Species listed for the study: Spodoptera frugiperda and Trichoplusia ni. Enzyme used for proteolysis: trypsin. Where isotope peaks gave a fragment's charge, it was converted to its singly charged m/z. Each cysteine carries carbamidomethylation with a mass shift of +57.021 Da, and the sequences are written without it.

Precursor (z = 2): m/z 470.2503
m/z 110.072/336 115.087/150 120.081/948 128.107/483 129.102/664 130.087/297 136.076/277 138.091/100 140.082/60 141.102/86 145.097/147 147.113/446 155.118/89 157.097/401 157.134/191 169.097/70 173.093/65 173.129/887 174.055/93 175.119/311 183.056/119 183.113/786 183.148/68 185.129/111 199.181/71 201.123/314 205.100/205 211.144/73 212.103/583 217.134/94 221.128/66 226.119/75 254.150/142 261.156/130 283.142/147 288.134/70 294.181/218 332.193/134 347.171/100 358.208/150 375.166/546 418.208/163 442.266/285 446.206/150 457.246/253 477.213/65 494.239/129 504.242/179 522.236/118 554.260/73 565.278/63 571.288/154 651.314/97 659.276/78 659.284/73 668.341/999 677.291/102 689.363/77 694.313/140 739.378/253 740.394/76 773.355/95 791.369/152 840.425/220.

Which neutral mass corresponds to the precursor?
Taking the proton mass 1.00728 off the m/z and then multiplying by 2 gives 938.486 Da.

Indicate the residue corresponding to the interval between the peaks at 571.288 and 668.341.
Taking the difference yields 97.053, in agreement with proline (P), residue mass 97.053.

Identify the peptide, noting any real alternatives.
1. VTAPNYFK [almost certain, 99%]

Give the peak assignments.
imm F at 120.081; y1-H2O at 129.102; y1-NH3 at 130.087; imm Y at 136.076; internal AP-CO at 141.102; internal TA-CO at 145.097; y1 at 147.113; internal AP at 169.097; internal TA at 173.093; a2 at 173.129; b2-H2O at 183.113; b2 at 201.123; internal PN at 212.103; b3-H2O at 254.150; internal APN at 283.142; y2 at 294.181; internal PNY at 375.166; internal APNY at 446.206; y3 at 457.246; internal PNYF at 522.236; y4-NH3 at 554.260; y4 at 571.288; y5-NH3 at 651.314; y5 at 668.341; y6 at 739.378; y7 at 840.425

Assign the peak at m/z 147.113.
The peak at m/z 147.113 comes from y1, that is, the last residue (K), charge 1+.

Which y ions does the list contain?
y1, y2, y3, y4, y5, y6 and y7.

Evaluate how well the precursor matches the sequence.
Calculation gives m/z 470.2504, hence an error of -0.1 ppm.

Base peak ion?
m/z 668.341 is due to y5, that is, the last 5 residues (PNYFK), charge 1+.